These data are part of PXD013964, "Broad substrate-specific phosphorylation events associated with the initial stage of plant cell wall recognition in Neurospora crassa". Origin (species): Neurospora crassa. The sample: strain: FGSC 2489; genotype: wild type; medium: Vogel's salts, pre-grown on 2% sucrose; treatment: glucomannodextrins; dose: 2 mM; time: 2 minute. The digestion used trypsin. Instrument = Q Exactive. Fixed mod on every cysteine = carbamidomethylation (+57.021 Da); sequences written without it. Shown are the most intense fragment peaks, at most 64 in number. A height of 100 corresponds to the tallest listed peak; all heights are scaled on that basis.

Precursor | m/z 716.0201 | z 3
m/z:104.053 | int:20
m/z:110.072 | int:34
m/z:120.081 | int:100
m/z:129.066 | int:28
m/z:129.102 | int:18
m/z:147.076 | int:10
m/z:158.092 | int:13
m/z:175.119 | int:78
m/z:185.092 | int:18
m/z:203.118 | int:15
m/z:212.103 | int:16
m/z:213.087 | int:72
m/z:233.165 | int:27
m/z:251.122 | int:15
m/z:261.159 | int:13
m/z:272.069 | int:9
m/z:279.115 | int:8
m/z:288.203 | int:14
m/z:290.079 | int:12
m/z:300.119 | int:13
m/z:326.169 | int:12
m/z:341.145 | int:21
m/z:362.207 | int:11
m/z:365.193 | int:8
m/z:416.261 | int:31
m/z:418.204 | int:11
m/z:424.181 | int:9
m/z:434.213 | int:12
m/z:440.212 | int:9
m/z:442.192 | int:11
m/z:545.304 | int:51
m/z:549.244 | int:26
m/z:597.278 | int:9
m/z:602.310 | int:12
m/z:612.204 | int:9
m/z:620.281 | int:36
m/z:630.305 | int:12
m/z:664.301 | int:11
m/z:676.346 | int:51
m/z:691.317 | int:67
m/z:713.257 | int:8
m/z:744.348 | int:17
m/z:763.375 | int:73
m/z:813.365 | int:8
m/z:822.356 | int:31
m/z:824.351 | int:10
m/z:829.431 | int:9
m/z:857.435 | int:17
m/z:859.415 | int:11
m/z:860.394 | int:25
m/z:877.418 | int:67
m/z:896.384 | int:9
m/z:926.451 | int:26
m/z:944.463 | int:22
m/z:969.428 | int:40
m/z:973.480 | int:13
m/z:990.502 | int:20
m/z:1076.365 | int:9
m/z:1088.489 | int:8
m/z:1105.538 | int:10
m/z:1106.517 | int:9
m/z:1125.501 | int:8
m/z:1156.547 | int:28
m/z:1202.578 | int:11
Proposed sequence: IFTMHGGLSPDLNSMEQIR - 99%
Modifications: none
Elemental formula: C92H148N26O29S2
Backbone bonds with an ion: 15 of 18
Protein's organism: Neurospora crassa
Order not fixed by the main ion series: I1-F2, M4-H5
Peak labels: 104.05: immonium M, 110.07: immonium H, 120.08: immonium F, 158.09: y1-NH3+, 175.12: y1+, 185.09: internal-SP, 213.09: internal-PD, 233.17: a2+, 261.16: b2+, 288.20: y2+, 300.12: internal-SPD, 326.17: internal-PDL, 362.21: b3+, 365.19: internal-HGGL, 416.26: y3+, 440.21: internal-PDLN, 545.30: y4+, 602.31: a5+, 630.31: b5+, 676.35: y5+, 744.35: b7+, 763.38: y6+, 857.44: b8+, 859.42: y7-H2O+, 860.39: y7-NH3+, 877.42: y7+, 926.45: b9-H2O+, 944.46: b9+, 973.48: y8-NH3+, 990.50: y8+, 1105.54: y9+, 1156.55: b11+, 1202.58: y10+